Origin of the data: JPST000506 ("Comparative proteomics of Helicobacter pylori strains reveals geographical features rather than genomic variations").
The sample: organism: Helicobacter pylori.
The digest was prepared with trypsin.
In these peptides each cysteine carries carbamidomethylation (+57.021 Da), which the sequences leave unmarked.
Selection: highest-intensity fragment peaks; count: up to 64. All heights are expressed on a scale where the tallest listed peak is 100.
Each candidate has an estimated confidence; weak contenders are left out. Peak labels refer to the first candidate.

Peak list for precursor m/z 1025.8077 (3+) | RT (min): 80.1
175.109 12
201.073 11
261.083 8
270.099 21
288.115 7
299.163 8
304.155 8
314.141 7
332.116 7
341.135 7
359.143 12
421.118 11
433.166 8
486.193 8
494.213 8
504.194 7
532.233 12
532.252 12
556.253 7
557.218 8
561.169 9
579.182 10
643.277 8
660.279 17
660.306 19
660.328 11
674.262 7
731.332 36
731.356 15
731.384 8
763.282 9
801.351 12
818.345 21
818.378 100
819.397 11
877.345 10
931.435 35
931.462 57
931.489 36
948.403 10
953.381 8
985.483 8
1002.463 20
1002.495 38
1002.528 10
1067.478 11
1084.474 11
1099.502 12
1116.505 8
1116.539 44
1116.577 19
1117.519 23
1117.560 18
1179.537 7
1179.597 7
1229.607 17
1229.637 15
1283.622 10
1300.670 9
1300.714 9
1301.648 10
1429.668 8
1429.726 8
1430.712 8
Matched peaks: y4 = 532.252 | y5 +Q = 660.306 | y6 +A = 731.332 | y7 +S = 818.378 | y8 +L = 931.462 | y9 +A = 1002.495 | y10 +N = 1116.539 | y11 +L = 1229.637 | y12 +A = 1300.670 | y13 +E = 1429.726 | b3 +AES = 288.115 | b10 = 1084.474 | y5-NH3 = 643.277 | y7-NH3 = 801.351 | y9-NH3 = 985.483 | y10-NH3 = 1099.502 | y12-NH3 = 1283.622 | y26-NH3++ = 1429.668 | b10-NH3 = 1067.478 | internal QNNE = 486.193
Match: AESAYSFNTLIASCMEALNALSAQNNER (likely); alternatively AESAYAFNTLIASCM(ox)EALNALSAQNNER (long shot); alternatively SESAYAFNTLIASCMEALNALSAQNNER (long shot)
The evidence is split between these peptides.
Neutral mass: 3074.401 Da